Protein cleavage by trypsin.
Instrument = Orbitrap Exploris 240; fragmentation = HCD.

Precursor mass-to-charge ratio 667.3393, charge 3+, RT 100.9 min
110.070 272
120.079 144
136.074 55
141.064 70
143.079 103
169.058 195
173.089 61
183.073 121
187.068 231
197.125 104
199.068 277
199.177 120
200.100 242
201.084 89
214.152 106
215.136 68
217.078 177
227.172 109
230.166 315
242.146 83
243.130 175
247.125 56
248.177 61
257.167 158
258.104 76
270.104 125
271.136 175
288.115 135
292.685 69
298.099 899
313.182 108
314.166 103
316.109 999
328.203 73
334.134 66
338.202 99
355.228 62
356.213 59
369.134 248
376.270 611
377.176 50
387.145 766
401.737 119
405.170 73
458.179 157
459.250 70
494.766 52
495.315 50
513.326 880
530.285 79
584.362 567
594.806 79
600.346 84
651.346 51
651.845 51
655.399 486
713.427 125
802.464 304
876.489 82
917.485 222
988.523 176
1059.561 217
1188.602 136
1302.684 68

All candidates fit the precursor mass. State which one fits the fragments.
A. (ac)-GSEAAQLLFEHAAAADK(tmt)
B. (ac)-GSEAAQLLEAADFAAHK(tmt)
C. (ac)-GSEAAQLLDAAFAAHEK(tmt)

B, which is (ac)-GSEAAQLLEAADFAAHK(tmt). The b and y ions that match come to 8 for A, 21 for B and 9 for C.

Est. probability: 99%
Fragment matches: immonium H at 110.07 | immonium F at 120.08 | AA internal at 143.08 | b2-H2O at 169.06 | EA-CO internal at 173.09 | EA-H2O internal at 183.07 | b2 at 187.07 | SE-H2O internal at 199.07 | LL-CO internal at 199.18 | AQ internal at 200.10 | EA internal at 201.08 | QL-CO internal at 214.15 | LE-CO internal at 215.14 | SE internal at 217.08 | LL internal at 227.17 | intact tag at 230.17 | QL internal at 242.15 | LE internal at 243.13 | y2^2 at 257.17 | AAD internal at 258.10 | AAQ internal at 271.14 | a3 at 288.12 | y3^2 at 292.69 | b3-H2O at 298.10 | AQL internal at 313.18 | LEA internal at 314.17 | b3 at 316.11 | y4^2 at 328.20 | ADF internal at 334.13 | LLE-H2O internal at 338.20 | QLL internal at 355.23 | LLE internal at 356.21 | b4-H2O at 369.13 | y1 at 376.27 | b4 at 387.15 | y5^2 at 401.74 | AADF internal at 405.17 | b5 at 458.18 | y6^2 at 459.25 | y7^2 at 494.77 | y2-H2O at 495.32 | y2 at 513.33 | y8^2 at 530.29 | y3 at 584.36 | y9^2 at 594.81 | y10^2 at 651.35 | y10^2+i at 651.85 | y4 at 655.40 | y5 at 802.46 | y6 at 917.49 | y7 at 988.52 | y8 at 1059.56 | y9 at 1188.60